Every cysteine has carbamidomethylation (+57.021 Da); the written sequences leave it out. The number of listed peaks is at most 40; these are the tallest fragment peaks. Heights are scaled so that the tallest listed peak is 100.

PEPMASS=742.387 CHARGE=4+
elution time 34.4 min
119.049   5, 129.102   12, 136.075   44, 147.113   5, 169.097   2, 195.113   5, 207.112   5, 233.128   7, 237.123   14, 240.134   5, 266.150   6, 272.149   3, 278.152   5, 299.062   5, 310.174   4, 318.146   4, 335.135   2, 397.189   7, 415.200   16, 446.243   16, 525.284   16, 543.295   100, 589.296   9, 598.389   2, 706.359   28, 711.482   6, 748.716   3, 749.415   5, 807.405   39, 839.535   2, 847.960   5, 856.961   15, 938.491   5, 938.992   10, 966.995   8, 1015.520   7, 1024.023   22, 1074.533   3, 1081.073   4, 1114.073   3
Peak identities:
147.113 → y(1)
278.152 → y(2)
446.243 → y(4)
543.295 → y(5)
272.149 → y(5)^2
706.359 → y(6)
807.405 → y(7)
129.102 → b(2)^2
598.389 → b(5)
711.482 → b(6)
839.535 → b(7)
856.961 → b(15)^2
938.491 → b(16)^2
966.995 → b(17)^2
1024.023 → b(18)^2
1074.533 → y(10)-17
847.960 → b(15)-18^2
1015.520 → b(18)-17^2
169.097 → internal PA
195.113 → internal PP
266.150 → internal PPA
335.135 → internal YGN
397.189 → internal PPAM
136.075 → imm Y
938.992 → b(16)^2 iso1
Call: KKLEVLQSQKGQESEYGNITYPPAMK
Match probability: 99%
Alternative assignments: nothing close
Modified residues: none
Share of listed intensity explained: 77%
Cleavages seen: 14 of 25
Species: Homo sapiens

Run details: The analysed material came from Homo sapiens. Digestion of the proteins employed trypsin. Fragmentation mode: HCD.